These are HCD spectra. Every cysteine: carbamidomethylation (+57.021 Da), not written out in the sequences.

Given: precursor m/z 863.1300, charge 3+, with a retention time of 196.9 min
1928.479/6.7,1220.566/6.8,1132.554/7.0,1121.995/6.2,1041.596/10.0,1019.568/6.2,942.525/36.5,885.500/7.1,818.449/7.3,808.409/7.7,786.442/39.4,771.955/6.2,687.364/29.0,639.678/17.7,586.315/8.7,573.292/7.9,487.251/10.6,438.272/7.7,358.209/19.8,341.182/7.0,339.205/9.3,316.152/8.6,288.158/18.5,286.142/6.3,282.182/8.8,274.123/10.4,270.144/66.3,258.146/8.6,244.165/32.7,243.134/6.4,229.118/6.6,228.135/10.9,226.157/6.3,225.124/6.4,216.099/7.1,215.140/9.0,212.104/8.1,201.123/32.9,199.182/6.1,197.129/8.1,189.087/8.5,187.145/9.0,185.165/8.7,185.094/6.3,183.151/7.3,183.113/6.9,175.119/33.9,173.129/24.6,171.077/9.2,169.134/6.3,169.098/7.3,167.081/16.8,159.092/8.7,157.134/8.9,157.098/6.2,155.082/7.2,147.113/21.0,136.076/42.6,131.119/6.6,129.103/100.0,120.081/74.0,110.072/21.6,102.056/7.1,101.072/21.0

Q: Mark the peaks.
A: 147.113 [y1 +K], 244.165 [y2 +P], 358.209 [y3 +N], 487.251 [y4 +E], 586.315 [y5 +V], 687.364 [y6 +T], 786.442 [y7 +V], 885.500 [y8 +V], 942.525 [y9 +G], 1041.596 [y10 +V], 189.087 [b2 +ST], 288.158 [b3 +V], 129.103 [y1-H2O], 226.157 [y2-H2O], 341.182 [y3-NH3], 171.077 [b2-H2O], 270.144 [b3-H2O], 286.142 [internal EVG], 316.152 [internal SID], 102.056 [Imm-E], 120.081 [Imm-F]

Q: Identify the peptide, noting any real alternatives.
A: STVLSIDFKPSEIEVGVVTVENPK (0.90)

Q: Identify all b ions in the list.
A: b2 and b3.

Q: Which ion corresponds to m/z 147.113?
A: m/z 147.113, ion y1, the last residue (K), charge 1+.